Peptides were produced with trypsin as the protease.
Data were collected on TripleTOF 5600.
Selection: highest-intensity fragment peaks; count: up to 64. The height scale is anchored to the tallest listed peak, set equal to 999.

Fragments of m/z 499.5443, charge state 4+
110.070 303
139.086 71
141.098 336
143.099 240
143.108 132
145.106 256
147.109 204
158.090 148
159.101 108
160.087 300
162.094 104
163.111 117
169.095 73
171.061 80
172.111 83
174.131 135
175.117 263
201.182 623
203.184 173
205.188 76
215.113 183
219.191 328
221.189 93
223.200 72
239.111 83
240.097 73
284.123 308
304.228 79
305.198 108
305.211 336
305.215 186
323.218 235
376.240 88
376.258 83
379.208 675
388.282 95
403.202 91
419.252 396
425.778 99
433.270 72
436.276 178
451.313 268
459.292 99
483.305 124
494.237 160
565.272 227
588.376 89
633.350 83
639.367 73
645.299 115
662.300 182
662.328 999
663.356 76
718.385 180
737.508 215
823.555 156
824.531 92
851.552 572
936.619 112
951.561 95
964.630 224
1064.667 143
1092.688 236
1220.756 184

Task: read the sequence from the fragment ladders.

Given a precursor m/z of 499.5443 and a charge of 4+, the neutral mass equals 1994.148 Da.

y series, read from the C-terminus, starting from water plus a proton (19.018):
y1 175.117: +156.099 = R
y3 379.208: +204.091 = tentatively F + G, order unknown
y4 494.237: +115.029 = D
y5 565.272: +71.035 = A
y6 662.328: +97.056 = P
MH+ exceeds the last y ion by 1332.83, corresponding to an unassigned stretch

Series: b; read from: N-terminus; start: a proton (1.007):
b1 419.252: +418.245 = N with the terminal +304.21
b2 851.552: +432.300 = K(+304.21)
b3 964.630: +113.078 = L/I
b4 1092.688: +128.058 = Q
b5 1220.756: +128.068 = Q

Joining the ladders at b 1220.756 and y 662.328: 113.08 = L/I

Together the steps give [iTRAQ8plex]-NK[iTRAQ8plex]LQQLPAD[204.091 Da]R, with each open stretch written as its mass. I and L are not distinguished.

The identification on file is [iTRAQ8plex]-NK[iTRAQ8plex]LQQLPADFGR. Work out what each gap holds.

FG weighs 204.090, for the gap of 204.091.
The peptide's calculated mass is 1994.152 Da.

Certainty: 99%
Assigned peaks:
ion	m/z
y1-NH3	158.090
y1	175.117
y2-NH3	215.113
y4-NH3^2+	239.111
internal-PAD	284.123
tag ion	305.211
y3	379.208
b1	419.252
y4	494.237
y5	565.272
y6-NH3	645.299
y6	662.328
a2	823.555
b2	851.552
b3	964.630
b4	1092.688
b5	1220.756